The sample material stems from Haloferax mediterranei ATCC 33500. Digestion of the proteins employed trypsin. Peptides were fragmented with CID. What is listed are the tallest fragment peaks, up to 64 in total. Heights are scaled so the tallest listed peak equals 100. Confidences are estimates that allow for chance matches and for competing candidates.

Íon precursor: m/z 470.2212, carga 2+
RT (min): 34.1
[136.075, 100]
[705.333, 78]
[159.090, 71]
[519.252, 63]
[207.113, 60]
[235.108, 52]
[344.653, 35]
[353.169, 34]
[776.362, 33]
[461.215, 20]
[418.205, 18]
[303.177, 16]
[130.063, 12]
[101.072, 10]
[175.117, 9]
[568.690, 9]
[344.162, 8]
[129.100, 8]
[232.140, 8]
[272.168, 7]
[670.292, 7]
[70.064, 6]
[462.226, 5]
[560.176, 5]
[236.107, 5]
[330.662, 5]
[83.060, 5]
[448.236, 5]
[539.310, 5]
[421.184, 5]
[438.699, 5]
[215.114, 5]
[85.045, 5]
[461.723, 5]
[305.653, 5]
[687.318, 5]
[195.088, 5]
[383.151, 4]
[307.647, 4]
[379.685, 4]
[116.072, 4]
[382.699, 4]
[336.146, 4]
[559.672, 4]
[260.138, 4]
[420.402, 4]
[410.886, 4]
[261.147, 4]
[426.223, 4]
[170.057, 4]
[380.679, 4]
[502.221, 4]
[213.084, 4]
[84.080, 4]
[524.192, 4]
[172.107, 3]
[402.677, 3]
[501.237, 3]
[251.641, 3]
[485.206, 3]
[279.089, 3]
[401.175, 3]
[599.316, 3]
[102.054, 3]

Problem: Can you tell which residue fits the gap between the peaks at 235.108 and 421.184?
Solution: Peak-to-peak difference 186.076; matches tryptophan (W), residue mass 186.079.

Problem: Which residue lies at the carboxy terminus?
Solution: R, arginine.

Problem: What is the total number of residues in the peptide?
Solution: It contains 8 residues.

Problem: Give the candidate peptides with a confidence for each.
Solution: YAWTDAGR [99%]

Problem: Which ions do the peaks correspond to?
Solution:
  175.12 y1
  232.14 y2
  303.18 y3
  418.21 y4
  519.25 y5
  705.33 y6
  353.17 y6++
  776.36 y7
  235.11 b2
  421.18 b3
  215.11 y2-NH3
  401.18 y4-NH3
  501.24 y5-H2O
  502.22 y5-NH3
  687.32 y6-H2O
  344.16 y6-H2O++
  344.65 y6-NH3++
  379.69 y7-H2O++
  207.11 a2
  461.22 precursor-H2O++
  136.08 immonium Y
  159.09 immonium W